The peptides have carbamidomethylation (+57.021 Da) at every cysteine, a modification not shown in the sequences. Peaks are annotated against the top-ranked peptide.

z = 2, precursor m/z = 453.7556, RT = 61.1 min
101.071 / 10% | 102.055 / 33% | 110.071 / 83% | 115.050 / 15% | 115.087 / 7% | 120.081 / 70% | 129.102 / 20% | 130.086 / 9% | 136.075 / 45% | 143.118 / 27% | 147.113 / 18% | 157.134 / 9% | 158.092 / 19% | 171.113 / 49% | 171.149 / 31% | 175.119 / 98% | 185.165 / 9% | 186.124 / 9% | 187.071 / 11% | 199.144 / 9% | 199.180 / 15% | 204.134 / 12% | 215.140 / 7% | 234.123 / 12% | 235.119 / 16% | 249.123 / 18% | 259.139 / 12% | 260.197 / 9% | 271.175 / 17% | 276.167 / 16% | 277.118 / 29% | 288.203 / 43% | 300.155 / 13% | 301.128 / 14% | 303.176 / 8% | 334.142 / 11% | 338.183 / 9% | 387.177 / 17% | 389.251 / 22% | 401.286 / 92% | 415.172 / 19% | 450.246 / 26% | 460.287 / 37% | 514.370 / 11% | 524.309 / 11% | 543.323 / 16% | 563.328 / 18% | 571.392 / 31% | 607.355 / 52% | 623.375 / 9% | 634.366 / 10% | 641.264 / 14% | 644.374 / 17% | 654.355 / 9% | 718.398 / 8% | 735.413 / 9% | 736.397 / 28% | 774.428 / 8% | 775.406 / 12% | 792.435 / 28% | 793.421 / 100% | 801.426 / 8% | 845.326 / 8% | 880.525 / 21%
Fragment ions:
102.055: immonium E
120.081: immonium F
143.118: a2
158.092: y1-NH3
171.113: b2
175.119: y1
259.139: y2-NH3
276.167: y2
300.155: b3
334.142: internal-GEF
389.251: y3
460.287: y4
607.355: y5
736.397: y6
775.406: y7-H2O
793.421: y7
Match: LGEFAITR 99%
Theoretical neutral mass: 905.4971 Da; Precursor mass error: -0.5 ppm; Intensity explained: 41%; Bonds covered: 7 of 7; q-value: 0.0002; From protein: Small ribosomal subunit protein uS19 (rpsS, Q1LI41); Protein's organism: Cupriavidus metallidurans; Residues the ladder does not order: none
Probable co-eluting peptide: IGTAIFGAR/2 at m/z 453.26, with y3 303.176, y4 450.246, y5 563.328, y6 634.366, y7 735.413, y8 792.435

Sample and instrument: The sample was prepared from Cupriavidus metallidurans CH34. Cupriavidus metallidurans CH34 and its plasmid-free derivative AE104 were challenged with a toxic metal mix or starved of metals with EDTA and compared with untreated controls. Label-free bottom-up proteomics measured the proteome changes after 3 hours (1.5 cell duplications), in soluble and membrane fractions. Experimental condition: medium: Tris-buffered mineral salt medium with sodium gluconate. The digesting enzyme was trypsin. Instrument and fragmentation method: Orbitrap Exploris 480, HCD.